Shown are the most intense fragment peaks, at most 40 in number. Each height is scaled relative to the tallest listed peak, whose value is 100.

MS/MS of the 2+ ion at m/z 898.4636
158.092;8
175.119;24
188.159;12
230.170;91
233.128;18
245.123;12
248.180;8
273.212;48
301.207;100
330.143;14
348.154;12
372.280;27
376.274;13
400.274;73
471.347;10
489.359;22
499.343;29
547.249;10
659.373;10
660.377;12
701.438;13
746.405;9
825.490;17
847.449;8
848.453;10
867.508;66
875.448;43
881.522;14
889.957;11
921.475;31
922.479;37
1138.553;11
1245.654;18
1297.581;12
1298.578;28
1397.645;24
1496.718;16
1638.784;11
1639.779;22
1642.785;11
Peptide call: [TMT6plex]-AVVC[Carbamidomethyl]SEPYSAQLSR - 99%
PTMs: a TMT 6/10/11-plex tag on the N-terminus and carbamidomethylation on C4 | Chemical formula: C74[13C]4H127N20[15N]O25S | Theoretical neutral mass: 1794.9137 Da | Error: -0.6 ppm | Explained intensity: 60% | Bond coverage: 7 of 13 | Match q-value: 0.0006 | Order not fixed by the main ion series: P7-S13
Fragment ions: 158.092 [y(1)-NH3+] | 175.119 [y(1)+] | 230.170 [tag ion] | 245.123 [y(2)-NH3+] | 273.212 [a(1)+] | 301.207 [b(1)+] | 330.143 [internal-PYS-H2O] | 348.154 [internal-PYS] | 372.280 [a(2)+] | 400.274 [b(2)+] | 471.347 [a(3)+] | 499.343 [b(3)+] | 547.249 [internal-PYSAQ] | 659.373 [b(4)+] | 746.405 [b(5)+] | 847.449 [a(6)+] | 875.448 [b(6)+] | 889.957 [precursor-NH3++] | 921.475 [y(8)+] | 1297.581 [y(11)+]

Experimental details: Cleaved with trypsin.